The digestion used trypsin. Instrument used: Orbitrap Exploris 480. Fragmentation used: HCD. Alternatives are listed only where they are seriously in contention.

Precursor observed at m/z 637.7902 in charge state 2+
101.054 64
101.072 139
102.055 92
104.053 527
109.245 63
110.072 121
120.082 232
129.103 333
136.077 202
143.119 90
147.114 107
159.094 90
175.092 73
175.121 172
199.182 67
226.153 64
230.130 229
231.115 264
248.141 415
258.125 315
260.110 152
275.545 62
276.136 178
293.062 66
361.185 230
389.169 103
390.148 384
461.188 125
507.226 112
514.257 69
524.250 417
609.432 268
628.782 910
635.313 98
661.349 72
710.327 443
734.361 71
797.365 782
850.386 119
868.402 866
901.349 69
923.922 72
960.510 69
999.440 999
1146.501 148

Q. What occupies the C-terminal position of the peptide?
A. Arginine, written R.

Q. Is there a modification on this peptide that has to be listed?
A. The answer is no.

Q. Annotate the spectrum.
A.
175.121	y1
361.185	y3
524.250	y4
710.327	y5
797.365	y6
868.402	y7
999.440	y8
1146.501	y9
276.136	b2
507.226	y4-NH3
850.386	y7-H2O
258.125	b2-H2O
389.169	b3-H2O
390.148	b3-NH3
461.188	b4-NH3
101.072	a1
248.141	a2
628.782	parent-H2O^2+
102.055	immonium E
104.053	immonium M
120.082	immonium F
136.077	immonium Y
159.094	immonium W

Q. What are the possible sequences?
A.
1) QFMASWYGER, 99%